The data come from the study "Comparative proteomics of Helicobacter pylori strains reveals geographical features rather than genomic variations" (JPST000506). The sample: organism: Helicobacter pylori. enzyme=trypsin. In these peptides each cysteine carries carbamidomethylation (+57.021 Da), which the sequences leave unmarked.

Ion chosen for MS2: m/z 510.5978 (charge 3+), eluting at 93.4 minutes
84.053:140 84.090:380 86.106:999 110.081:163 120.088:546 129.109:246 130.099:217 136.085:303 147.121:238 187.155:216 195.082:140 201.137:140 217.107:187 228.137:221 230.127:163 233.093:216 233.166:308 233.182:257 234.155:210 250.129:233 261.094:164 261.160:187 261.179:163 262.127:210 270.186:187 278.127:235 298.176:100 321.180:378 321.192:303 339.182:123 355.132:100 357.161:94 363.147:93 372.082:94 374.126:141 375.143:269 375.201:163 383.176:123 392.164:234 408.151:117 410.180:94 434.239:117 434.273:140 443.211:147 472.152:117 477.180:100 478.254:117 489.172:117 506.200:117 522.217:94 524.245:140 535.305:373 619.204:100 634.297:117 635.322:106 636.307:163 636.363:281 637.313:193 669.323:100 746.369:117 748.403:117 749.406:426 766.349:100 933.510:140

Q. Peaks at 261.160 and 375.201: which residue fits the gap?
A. Gap: 114.041 | Match: asparagine (N) | Residue mass: 114.043

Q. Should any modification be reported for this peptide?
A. None.

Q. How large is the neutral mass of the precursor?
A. A neutral mass of 1528.772 Da follows from (m/z − 1.00728) × 3.

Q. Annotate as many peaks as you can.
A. y3 +SSK 321.180, y5 +TI 535.305, y6 +T 636.363, b2 +IF 261.160, b3 +N 375.201, b6 +YNN 766.349, b5-H2O 634.297, a2 233.166

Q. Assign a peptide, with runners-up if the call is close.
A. IFNYNNQTTISSK
Chance of being right: 0.98

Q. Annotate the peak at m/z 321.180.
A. The m/z 321.180 peak is y3, meaning the last 3 residues (SSK), charge 1+.